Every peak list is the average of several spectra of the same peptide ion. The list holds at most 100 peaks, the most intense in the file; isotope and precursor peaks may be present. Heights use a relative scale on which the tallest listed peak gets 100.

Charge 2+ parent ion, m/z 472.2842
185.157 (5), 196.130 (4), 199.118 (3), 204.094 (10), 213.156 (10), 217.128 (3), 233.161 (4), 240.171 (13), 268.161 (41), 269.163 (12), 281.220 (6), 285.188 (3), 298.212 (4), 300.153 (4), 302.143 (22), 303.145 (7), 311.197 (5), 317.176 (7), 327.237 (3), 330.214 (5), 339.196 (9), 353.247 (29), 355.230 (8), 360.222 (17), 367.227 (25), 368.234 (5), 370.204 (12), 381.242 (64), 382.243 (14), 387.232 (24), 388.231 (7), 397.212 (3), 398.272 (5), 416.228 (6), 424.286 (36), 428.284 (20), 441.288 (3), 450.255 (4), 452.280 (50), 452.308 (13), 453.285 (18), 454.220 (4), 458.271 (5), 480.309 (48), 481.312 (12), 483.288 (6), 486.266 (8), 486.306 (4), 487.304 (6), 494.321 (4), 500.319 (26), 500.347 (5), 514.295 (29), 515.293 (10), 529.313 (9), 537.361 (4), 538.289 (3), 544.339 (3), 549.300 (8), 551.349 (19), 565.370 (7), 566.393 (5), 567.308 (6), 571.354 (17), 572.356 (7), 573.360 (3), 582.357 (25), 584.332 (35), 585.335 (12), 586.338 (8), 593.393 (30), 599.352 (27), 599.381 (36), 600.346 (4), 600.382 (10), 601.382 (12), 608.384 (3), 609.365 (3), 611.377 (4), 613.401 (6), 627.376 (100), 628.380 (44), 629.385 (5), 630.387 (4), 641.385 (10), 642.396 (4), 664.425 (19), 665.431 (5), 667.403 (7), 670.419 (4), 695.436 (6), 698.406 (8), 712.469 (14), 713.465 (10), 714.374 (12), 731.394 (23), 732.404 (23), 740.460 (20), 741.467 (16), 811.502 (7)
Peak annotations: 627.376 b6; 381.242 internal PGIL; 452.280 internal PGILA; 628.380 b6 isotope; 268.161 internal PGI; 599.381 a6; 584.332 y6; 514.295 b5; 731.394 y7; 732.404 y7 isotope; 302.143 internal FPG; 740.460 b7; 453.285 internal PGILA isotope; 360.222 b3; 741.467 b7 isotope; 382.243 internal PGIL isotope; 712.469 a7; 269.163 internal PGI isotope; 585.335 y6 isotope; 714.374 y7-NH3; 600.382 a6 isotope; 213.156 b2; 204.094 y2; 713.465 a7 isotope; 515.293 b5 isotope; 586.338 y6 2nd isotope; 355.230 internal GILA; 811.502 b8; 303.145 internal FPG isotope; 317.176 y3; 567.308 y6-NH3; 629.385 b6 2nd isotope; 300.153 y3-NH3; 630.387 b6 3rd isotope; 486.306 a5; 298.212 internal ILA; 609.365 b6-H2O
First choice: VLFPGILAN (99%)
PTMs: none
Formula: C46H74N10O11
Bond coverage: 6 of 8

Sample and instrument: Sample source (organism): Zea mays. Ion dissociation was performed by CID.